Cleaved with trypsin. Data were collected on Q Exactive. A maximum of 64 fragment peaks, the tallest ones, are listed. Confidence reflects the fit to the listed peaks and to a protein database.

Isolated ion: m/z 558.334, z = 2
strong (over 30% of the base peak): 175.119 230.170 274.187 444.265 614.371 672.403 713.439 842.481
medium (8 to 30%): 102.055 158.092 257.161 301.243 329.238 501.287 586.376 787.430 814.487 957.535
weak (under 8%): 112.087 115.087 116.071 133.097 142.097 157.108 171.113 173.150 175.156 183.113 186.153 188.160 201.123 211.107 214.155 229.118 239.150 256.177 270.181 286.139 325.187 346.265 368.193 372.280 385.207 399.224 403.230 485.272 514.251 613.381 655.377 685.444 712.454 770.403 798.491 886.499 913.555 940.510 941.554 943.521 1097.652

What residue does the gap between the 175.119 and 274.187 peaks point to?
They sit 99.068 apart, and that matches valine (V) (residue mass 99.068).

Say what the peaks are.
ion	m/z
imm E	102.055
imm R-NH3	112.087
y1-H2O	157.108
y1-NH3	158.092
internal GI	171.113
y1	175.119
internal VE-CO	201.123
internal VE-H2O	211.107
internal VE	229.118
tag ion	230.170
y2-H2O	256.177
y2-NH3	257.161
internal GIV	270.181
y2	274.187
internal DGI	286.139
a1	301.243
b1	329.238
internal DGIV	385.207
internal GIVE	399.224
y3	403.230
b2	444.265
y4-NH3	485.272
b3	501.287
a4	586.376
b4	614.371
y6-NH3	655.377
y6	672.403
a5	685.444
b5	713.439
y7-NH3	770.403
y7	787.430
a6	814.487
b6	842.481
a7	913.555
b7	941.554

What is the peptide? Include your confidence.
[+229.1629]-VDGIVEVR, probability 99%